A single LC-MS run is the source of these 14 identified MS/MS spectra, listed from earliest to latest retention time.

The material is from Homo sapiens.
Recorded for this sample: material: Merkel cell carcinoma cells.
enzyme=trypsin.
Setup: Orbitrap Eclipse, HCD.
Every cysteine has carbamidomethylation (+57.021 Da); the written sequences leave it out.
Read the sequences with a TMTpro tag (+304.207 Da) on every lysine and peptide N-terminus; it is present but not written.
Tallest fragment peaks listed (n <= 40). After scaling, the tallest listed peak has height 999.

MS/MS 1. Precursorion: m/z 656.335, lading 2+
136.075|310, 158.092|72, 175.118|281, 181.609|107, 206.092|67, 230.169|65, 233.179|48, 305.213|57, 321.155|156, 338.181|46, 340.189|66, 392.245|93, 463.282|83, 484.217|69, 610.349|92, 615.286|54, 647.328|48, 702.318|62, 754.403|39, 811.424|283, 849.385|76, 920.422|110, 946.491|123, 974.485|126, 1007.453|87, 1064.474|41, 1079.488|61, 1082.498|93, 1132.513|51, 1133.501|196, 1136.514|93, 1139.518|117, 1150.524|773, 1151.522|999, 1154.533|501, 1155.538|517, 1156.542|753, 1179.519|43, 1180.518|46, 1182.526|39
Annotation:
136.075: imm. Y
158.092: y1-17
175.118: y1
305.213: whole tag
321.155: y2-17
338.181: y2
392.245: b1
463.282: b2
484.217: y3-17
610.349: b3
615.286: y5
647.328: prec-18^2+
702.318: y6
754.403: b5
811.424: b6
849.385: y7
920.422: y8
946.491: a7
974.485: b7
Peptide call: SAFSGGYYR (99%)
Bond coverage: 8 of 8
Neutral mass: 1310.655 Da
Residues whose order the peaks leave open: none

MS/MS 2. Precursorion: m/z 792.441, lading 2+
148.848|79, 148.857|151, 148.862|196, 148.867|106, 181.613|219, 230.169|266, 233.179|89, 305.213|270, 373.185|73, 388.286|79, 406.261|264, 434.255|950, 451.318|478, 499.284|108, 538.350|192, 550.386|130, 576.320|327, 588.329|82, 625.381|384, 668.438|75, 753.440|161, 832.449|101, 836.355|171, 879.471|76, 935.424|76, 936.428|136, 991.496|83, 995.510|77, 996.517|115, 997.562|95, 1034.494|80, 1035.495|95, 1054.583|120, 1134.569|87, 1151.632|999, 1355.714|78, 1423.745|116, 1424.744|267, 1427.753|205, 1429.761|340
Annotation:
305.213: whole tag
451.318: y1
550.386: y2
836.355: b5
935.424: b6
1034.494: b7
1035.495: b7 13C
Peptide call: ADDDDVVVK (90%)
Bond coverage: 4 of 8
Neutral mass: 1582.867 Da
Residues whose order the peaks leave open: A1-D5

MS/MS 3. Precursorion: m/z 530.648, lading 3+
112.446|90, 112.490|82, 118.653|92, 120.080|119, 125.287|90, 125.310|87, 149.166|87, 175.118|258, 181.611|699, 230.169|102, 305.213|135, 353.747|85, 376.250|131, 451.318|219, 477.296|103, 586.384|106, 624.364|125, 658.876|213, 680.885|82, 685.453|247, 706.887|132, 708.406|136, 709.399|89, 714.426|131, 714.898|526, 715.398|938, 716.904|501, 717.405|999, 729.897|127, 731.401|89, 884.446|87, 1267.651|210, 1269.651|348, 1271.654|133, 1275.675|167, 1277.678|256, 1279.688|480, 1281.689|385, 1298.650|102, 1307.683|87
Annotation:
120.080: imm. F
175.118: y1
305.213: whole tag
353.747: y3^2+
477.296: b2
624.364: b3
658.876: b6^2+
708.406: b7^2+
884.446: b5
Peptide call: TAFMEKVR (90%)
Bond coverage: 5 of 7
Neutral mass: 1588.922 Da
Residues whose order the peaks leave open: T1-A2, M4-E5

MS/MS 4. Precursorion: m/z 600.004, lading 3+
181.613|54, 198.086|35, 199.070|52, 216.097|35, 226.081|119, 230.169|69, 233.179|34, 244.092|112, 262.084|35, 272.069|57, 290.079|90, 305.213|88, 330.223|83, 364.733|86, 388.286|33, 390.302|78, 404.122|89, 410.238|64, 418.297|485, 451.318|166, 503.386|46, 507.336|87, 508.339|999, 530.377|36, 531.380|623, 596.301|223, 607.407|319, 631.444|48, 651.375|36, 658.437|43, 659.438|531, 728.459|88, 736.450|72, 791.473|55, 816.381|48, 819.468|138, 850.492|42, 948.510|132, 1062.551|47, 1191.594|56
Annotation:
216.097: internal-EN-28
226.081: internal-EN-18
244.092: internal-EN
262.084: internal-CE-28
272.069: internal-CE-18
290.079: internal-CE
305.213: whole tag
390.302: a1
404.122: internal-CEN
418.297: b1
451.318: y1
503.386: a2
508.339: y2
531.380: b2
607.407: y3
631.444: a3
659.438: b3
736.450: y4
791.473: a4
819.468: b4
850.492: y5
948.510: b5
1062.551: b6
1191.594: b7
Peptide call: LIQCENEVGK (99%)
Bond coverage: 9 of 9
Neutral mass: 1796.990 Da
Residues whose order the peaks leave open: none

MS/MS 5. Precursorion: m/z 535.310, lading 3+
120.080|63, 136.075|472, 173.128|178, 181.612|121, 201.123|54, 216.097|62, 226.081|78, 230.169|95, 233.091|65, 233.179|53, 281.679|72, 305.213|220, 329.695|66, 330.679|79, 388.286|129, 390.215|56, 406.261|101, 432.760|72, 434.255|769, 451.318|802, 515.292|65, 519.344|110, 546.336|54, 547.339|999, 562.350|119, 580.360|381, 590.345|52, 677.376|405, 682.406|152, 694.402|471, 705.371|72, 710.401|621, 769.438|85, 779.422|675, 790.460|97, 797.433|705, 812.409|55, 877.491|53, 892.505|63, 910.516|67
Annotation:
136.075: imm. Y
173.128: internal-SL-28
201.123: internal-SL
281.679: y2-18^2+
305.213: whole tag
406.261: a1
434.255: b1
451.318: y1
519.344: a2
547.339: b2
562.350: y2-18
580.360: y2
677.376: y3-17
682.406: a3
694.402: y3
710.401: b3
769.438: a4
779.422: b4-18
790.460: y4-17
797.433: b4
877.491: y5-17
892.505: b5-18
910.516: b5
Peptide call: ELYSLNEK (99%)
Bond coverage: 7 of 7
Neutral mass: 1602.908 Da
Residues whose order the peaks leave open: none

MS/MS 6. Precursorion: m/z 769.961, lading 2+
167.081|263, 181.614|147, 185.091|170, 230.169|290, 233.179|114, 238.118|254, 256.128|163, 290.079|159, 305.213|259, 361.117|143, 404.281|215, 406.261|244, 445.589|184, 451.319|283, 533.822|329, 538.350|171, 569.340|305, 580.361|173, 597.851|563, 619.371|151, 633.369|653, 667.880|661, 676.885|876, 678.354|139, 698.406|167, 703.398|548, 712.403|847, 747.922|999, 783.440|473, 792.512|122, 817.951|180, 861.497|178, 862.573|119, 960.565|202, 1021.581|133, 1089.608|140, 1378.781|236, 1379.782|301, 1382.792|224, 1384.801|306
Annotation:
305.213: whole tag
404.281: b1
451.319: y1
538.350: y2
678.354: b3
Peptide call: VCNPIISK (90%)
Bond coverage: 4 of 7
Neutral mass: 1537.907 Da
Residues whose order the peaks leave open: C2-N3, P4-I6

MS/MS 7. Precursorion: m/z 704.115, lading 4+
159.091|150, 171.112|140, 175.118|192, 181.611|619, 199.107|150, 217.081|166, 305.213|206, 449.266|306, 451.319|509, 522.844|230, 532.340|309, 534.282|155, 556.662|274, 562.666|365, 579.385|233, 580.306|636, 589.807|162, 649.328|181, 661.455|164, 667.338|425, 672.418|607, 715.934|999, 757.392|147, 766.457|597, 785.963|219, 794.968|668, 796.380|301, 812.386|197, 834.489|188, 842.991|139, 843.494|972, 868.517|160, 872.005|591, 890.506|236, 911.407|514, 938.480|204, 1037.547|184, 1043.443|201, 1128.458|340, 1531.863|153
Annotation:
171.112: internal-LG
217.081: internal-SE
305.213: whole tag
449.266: b2
451.319: y1
522.844: y7^2+
562.666: y14^3+
579.385: y8^2+
580.306: b3
649.328: b4-18
661.455: y3
667.338: b4
672.418: y10^2+
715.934: y11^2+
766.457: y12^2+
785.963: y13-18^2+
794.968: y13^2+
796.380: b5
834.489: y14-18^2+
843.494: y14^2+
872.005: y15^2+
911.407: b6
938.480: prec^3+
1128.458: b8
Peptide call: GSMSEDCGPGTSGELGGLRPIK (99%)
Bond coverage: 15 of 21
Neutral mass: 2812.431 Da
Residues whose order the peaks leave open: G1-S2, G13-E14, G16-R19, P20-I21

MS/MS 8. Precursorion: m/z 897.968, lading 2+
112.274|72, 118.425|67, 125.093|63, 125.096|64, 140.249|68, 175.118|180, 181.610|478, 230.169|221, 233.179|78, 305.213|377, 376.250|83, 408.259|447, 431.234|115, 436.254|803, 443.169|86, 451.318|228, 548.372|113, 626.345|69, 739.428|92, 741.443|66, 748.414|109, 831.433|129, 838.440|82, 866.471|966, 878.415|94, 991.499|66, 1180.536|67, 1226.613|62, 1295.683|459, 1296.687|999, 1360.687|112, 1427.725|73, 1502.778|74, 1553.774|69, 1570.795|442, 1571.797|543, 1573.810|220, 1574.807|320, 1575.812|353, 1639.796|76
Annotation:
175.118: y1
305.213: whole tag
408.259: a1
431.234: y4
436.254: b1
878.415: b5
991.499: b6
1295.683: y12-64
Peptide call: MPACNIM[Oxidation]LLGAQR (90%)
Bond coverage: 5 of 12
Neutral mass: 1793.921 Da
Residues whose order the peaks leave open: P2-N5, M7-L9, G10-Q12

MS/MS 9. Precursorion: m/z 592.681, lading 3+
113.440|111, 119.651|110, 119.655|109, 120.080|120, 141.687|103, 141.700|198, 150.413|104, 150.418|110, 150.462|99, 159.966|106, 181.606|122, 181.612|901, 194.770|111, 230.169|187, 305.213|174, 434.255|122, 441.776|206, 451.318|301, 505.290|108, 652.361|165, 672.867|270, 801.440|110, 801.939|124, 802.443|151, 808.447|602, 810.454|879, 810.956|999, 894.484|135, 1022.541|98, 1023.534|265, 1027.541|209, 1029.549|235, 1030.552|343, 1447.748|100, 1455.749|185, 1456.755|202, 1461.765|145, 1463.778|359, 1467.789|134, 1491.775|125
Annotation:
120.080: imm. F
305.213: whole tag
434.255: b1
441.776: y4^2+
451.318: y1
505.290: b2
652.361: b3
894.484: b5
1022.541: b6
Peptide call: EAFLEQFRK (90%)
Bond coverage: 6 of 8
Neutral mass: 1775.021 Da
Residues whose order the peaks leave open: L4-E5, F7-R8

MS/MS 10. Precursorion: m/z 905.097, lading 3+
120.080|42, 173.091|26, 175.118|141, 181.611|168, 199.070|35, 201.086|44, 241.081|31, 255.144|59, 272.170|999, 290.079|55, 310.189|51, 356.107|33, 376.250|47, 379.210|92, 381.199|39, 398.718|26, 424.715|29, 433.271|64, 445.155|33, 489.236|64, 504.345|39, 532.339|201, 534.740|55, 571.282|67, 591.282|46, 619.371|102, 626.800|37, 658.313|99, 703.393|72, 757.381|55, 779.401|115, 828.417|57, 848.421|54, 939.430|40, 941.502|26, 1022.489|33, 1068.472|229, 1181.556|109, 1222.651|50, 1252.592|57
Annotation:
120.080: imm. F
173.091: internal-AE-28
175.118: y1
201.086: internal-AE
255.144: y2-17
272.170: y2
290.079: internal-CE
376.250: b1
433.271: b2
445.155: internal-AEED
504.345: a3
532.339: b3
571.282: y5
619.371: b4
658.313: y6
757.381: y7
779.401: b5
828.417: y8
939.430: b6
941.502: y9
1068.472: b7
1181.556: b8
1252.592: b9
Peptide call: AGVSCCELAEEDFLAVSPSDPR (99%)
Bond coverage: 16 of 21
Neutral mass: 2712.269 Da
Residues whose order the peaks leave open: E10-F13, P18-D20

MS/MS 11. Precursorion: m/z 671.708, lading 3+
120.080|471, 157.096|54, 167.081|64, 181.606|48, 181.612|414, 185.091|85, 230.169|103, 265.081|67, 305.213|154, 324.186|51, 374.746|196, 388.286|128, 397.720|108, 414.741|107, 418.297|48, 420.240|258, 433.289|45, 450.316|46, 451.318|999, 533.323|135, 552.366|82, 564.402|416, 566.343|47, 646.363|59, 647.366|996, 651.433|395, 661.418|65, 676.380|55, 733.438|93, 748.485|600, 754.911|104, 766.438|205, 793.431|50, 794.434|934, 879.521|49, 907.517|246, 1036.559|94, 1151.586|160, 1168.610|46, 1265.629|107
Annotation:
120.080: imm. F
157.096: internal-PS-28
167.081: internal-PS-18
185.091: internal-PS
305.213: whole tag
374.746: y4^2+
420.240: b1
451.318: y1
533.323: b2
564.402: y2
647.366: b3
651.433: y3
748.485: y4
766.438: a4
794.434: b4
879.521: a5
907.517: b5
1036.559: b6
1151.586: b7
1265.629: b8
Peptide call: DLNFLEDNPSLK (99%)
Bond coverage: 11 of 11
Neutral mass: 2012.102 Da
Residues whose order the peaks leave open: none

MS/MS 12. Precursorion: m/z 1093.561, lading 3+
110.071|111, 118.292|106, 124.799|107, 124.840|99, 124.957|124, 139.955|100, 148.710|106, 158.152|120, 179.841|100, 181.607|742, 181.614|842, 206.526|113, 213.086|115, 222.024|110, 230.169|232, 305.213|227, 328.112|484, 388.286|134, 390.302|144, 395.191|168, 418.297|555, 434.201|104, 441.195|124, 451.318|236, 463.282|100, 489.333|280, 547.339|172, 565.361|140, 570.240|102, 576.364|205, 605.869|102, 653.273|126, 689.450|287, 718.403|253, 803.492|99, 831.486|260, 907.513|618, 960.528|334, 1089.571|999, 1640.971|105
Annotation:
213.086: internal-PD
305.213: whole tag
328.112: internal-PDD
390.302: a1
418.297: b1
441.195: internal-PDDL
451.318: y1
547.339: b2
565.361: y2
570.240: internal-PDDLE
576.364: a3
718.403: b4
803.492: a5
831.486: b5
907.513: y6
960.528: b6
1089.571: b7
Peptide call: LEGNLEEPDDLETEILQEPSGTNK (90%)
Bond coverage: 9 of 23
Neutral mass: 3277.661 Da
Residues whose order the peaks leave open: G3-N4, P8-E18, P19-T22

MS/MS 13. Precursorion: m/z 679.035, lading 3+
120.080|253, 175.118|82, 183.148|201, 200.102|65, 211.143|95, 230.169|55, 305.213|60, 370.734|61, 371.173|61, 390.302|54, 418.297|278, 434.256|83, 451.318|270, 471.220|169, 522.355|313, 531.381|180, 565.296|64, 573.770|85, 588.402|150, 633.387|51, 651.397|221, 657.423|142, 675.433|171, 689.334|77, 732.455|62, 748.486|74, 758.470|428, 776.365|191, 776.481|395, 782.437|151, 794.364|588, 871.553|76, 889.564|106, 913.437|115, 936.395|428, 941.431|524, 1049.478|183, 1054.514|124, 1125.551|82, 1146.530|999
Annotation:
175.118: y1
183.148: internal-IP-28
200.102: internal-AQ
211.143: internal-IP
305.213: whole tag
371.173: internal-PLC
390.302: a1
418.297: b1
531.381: b2
573.770: y9^2+
588.402: b3
657.423: b4-18
675.433: b4
689.334: y5
748.486: a5
758.470: b5-18
776.365: y6
776.481: b5
871.553: b6-18
889.564: b6
936.395: y7
1049.478: y8
1146.530: y9
Peptide call: LLGSTIPLCSAQWER (99%)
Bond coverage: 11 of 14
Neutral mass: 2034.083 Da
Residues whose order the peaks leave open: A11-E14

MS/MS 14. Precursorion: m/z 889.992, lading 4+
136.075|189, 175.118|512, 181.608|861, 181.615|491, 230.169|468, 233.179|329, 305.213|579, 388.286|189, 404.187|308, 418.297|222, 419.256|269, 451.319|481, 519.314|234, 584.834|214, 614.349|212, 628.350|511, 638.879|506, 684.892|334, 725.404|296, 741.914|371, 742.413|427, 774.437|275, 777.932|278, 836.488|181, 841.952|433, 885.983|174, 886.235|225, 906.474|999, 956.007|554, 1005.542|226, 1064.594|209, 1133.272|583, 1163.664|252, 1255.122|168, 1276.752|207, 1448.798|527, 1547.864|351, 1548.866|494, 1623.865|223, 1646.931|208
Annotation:
175.118: y1
305.213: whole tag
404.187: y4
419.256: b1
519.314: b4^2+
584.834: b5^2+
628.350: b6^2+
638.879: y9^2+
684.892: b7^2+
741.914: b8^2+
742.413: b8^2+ 13C
774.437: y12^2+
836.488: y5
841.952: b10^2+
906.474: b11^2+
956.007: b12^2+
1005.542: b13^2+
1064.594: y7
1163.664: y8
1276.752: y9
1448.798: y11
1547.864: y12
1548.866: y12 13C
1646.931: y13
Peptide call: NGEKMSINAEEVVVGDLVEVKGGDR (99%)
Bond coverage: 17 of 24
Neutral mass: 3555.939 Da
Residues whose order the peaks leave open: G2-K4, A9-E10, G15-D16, E19-V20, G22-D24